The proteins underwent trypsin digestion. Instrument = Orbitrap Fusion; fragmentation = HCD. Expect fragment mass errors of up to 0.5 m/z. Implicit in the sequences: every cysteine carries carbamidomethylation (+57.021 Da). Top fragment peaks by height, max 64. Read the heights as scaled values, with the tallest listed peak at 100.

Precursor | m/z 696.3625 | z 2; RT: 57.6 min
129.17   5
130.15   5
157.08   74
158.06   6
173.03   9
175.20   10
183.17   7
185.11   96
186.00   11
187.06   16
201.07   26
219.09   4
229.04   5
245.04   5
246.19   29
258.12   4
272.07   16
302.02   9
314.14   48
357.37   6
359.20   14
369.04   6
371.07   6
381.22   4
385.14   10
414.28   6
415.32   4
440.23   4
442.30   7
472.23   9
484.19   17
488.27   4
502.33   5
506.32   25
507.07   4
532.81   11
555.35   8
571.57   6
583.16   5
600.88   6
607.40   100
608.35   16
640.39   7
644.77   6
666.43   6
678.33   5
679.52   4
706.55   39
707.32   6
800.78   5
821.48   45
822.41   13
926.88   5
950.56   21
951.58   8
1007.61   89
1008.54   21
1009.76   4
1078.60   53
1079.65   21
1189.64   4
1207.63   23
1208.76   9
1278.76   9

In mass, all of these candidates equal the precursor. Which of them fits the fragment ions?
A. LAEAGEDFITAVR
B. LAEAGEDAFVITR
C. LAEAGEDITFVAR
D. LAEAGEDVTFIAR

D, namely LAEAGEDVTFIAR.

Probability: 99%
Peak identities:
ion	m/z
a2	157.08
y1	175.20
b2	185.11
y2	246.19
b3	314.14
a4	357.37
y3	359.20
b4	385.14
a5	414.28
b5	442.30
y4-H2O	488.27
y4	506.32
y5	607.40
y5 13C	608.35
y6	706.55
y7	821.48
y7 13C	822.41
y8	950.56
y8 13C	951.58
y9	1007.61
y9 13C	1008.54
y10	1078.60
y10 13C	1079.65
y11	1207.63
y11 13C	1208.76
y12	1278.76